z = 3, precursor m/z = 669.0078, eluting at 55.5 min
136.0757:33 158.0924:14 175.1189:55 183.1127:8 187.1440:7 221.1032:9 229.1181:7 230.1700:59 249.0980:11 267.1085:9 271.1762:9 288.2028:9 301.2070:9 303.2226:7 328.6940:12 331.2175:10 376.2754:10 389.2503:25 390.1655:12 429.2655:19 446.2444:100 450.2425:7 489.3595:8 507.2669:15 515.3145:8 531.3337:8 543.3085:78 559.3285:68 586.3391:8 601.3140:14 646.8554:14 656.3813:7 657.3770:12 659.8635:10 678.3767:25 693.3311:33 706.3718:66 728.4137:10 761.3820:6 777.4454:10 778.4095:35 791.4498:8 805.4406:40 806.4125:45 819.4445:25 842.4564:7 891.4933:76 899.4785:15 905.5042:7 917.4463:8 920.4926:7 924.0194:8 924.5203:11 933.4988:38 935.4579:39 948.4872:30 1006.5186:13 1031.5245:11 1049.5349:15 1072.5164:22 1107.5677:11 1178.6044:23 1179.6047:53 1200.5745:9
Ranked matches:
#1 [+229.1629]-AQNYVQHELGEFQGR: 99%
Calculated mass: 2004.0016 Da; Precursor mass error: -0.0 ppm; Protein match: GEO08987p1 (Dmel\CG5323, Q7JVK8); Residues: 64-78; Neutral mass: 2004.002 Da; Residues the ladder does not order: G10-E11, F12-G14
Annotated peaks: b3 = 543.3085; b4 = 706.3718; cleaved tag = 230.1700; y1 = 175.1189; y7 = 806.4125; b5 = 805.4406; y8 = 935.4579; b6 = 933.4988; Y immonium = 136.0757; y6 = 693.3311; a4 = 678.3767; y9 = 1072.5164; b2 = 429.2655; y4 = 507.2669; y1-NH3 = 158.0924; a5 = 777.4454; b1 = 301.2070; y10 = 1200.5745; a3 = 515.3145; y8-H2O = 917.4463; a6 = 905.5042

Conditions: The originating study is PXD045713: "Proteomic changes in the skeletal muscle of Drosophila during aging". Sampled organism(s): Drosophila melanogaster. Recorded for this sample: run type: fraction series; strain: w1118; material: thorax (skeletal muscle), male; mixed conditions: age 1 week and 8 weeks; fraction: 10. Proteins were digested with trypsin. These are HCD spectra acquired on Orbitrap Fusion.